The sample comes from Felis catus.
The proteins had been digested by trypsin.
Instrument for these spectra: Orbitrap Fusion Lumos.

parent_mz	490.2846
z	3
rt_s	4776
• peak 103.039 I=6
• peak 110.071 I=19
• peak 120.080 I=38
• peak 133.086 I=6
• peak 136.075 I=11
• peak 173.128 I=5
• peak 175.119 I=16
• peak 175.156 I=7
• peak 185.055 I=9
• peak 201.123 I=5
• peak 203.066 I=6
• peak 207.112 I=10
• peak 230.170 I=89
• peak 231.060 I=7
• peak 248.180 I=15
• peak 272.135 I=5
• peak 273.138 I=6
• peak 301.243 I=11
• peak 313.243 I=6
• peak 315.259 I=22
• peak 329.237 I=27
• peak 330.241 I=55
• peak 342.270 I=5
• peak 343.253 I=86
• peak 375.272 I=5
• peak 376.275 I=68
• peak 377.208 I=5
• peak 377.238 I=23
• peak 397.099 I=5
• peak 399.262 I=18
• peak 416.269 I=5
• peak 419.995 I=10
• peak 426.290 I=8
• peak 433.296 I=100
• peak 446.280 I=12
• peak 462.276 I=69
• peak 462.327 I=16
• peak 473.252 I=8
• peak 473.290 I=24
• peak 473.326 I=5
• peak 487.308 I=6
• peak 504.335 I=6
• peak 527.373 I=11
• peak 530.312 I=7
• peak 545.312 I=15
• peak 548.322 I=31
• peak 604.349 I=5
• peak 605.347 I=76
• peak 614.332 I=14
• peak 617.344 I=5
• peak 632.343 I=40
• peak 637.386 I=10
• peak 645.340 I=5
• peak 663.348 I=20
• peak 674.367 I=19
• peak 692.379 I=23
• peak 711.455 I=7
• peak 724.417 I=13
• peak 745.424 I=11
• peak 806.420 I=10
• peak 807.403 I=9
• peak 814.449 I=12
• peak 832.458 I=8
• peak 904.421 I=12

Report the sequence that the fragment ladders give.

Precursor (3+) at m/z 490.2846: neutral mass 1467.832 Da.

The y-ion series, read from the C-terminus, with a start of 19.018 (water plus a proton):
y1 376.275: +357.257 = K(+229.16)
y3 637.386: +261.111 = a gap that could be F + N
y4 724.417: +87.031 = S
Subtract the last y ion from the whole peptide (MH+): 744.42 = residues not identified by this step

b series, N-terminal end first, starting from the mass of a proton (1.007):
b1 329.237: +328.230 = V with the terminal +229.16
b2 416.269: +87.032 = S
b3 545.312: +129.043 = E
b4 632.343: +87.031 = S
b5 745.424: +113.081 = L/I
b6 832.458: +87.034 = S
Interval from the last b ion to the full peptide (MH+ less H2O): 618.37 = residues not identified by this step

Putting the steps together: [+229.1629]-VSESLS(261.111 Da)K[+229.1629]. This is not a full sequence. Read L as L or I.

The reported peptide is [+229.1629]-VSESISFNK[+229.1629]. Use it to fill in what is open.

261.111 Da is FN, whose residues add up to 261.111.
Total: 1467.834 Da calculated, 1467.832 Da from the precursor.

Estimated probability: 99%
Ion assignments:
imm F 120.080
whole tag 230.170
a1 301.243
b1 329.237
y1 376.275
b2 416.269
y2-NH3 473.290
b3 545.312
a4 604.349
b4-H2O 614.332
b4 632.343
y3 637.386
y4 724.417
b5 745.424
b6-H2O 814.449
b6 832.458